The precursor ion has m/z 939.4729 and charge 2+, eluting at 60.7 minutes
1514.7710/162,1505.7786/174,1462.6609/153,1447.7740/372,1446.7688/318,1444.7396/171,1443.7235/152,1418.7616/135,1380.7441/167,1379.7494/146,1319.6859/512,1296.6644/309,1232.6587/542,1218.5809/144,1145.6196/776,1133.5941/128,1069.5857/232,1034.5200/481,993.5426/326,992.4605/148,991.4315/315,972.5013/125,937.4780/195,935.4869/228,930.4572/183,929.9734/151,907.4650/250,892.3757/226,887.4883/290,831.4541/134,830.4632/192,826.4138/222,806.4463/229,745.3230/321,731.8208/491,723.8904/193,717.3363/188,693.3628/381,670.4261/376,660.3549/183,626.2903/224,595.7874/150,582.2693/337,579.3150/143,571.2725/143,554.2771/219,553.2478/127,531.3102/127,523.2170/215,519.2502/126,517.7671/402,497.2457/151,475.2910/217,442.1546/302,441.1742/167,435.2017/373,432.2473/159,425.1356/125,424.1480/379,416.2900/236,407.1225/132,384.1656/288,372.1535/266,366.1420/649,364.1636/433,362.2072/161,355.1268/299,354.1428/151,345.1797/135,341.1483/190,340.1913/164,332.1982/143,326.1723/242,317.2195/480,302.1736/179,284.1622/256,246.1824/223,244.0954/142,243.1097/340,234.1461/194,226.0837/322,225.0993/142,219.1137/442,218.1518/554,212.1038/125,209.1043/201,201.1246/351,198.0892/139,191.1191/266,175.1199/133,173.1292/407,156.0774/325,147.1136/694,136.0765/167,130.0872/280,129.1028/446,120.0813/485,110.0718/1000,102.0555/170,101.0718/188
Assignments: [(147.11, "y1"), (218.15, "y2"), (317.22, "y3"), (416.29, "y4"), (531.31, "y5"), (660.35, "y6"), (830.46, "y8"), (887.49, "y9"), (1133.59, "y11"), (1296.66, "y12"), (1443.72, "y13"), (1514.77, "y14"), (826.41, "y15^2+"), (364.16, "b3"), (435.20, "b4"), (582.27, "b5"), (745.32, "b6"), (892.38, "b7"), (991.43, "b8"), (553.25, "b10^2+"), (1218.58, "b11"), (1462.66, "b13"), (731.82, "b13^2+"), (129.10, "y1-18"), (130.09, "y1-17"), (201.12, "y2-17"), (1232.66, "y12-64"), (554.28, "a5"), (717.34, "a6"), (907.47, "precursor-64^2+"), (930.46, "precursor-18^2+"), (102.06, "E immonium"), (110.07, "H immonium"), (120.08, "F immonium"), (136.08, "Y immonium")]
Likeliest peptide: PEHAFYM(ox)VGGIEDVVAK (high, 90%)
Mods: oxidation on M7
Molecular formula: C85H128N20O26S
Protein match: ATP synthase subunit beta, mitochondrial (ATP2, P00830)
Protein positions: 486-502
Taxon: Saccharomyces cerevisiae
Precursor neutral mass: 1876.931 Da
Peptide ends: one end was not made by the enzyme

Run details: Sample: Saccharomyces cerevisiae. Sample conditions: material: mitochondria; genotype: wild type; method: Orbitrap Exploris 480, DDA positive mode. The enzyme used for digestion was trypsin. Spectra were acquired by HCD fragmentation.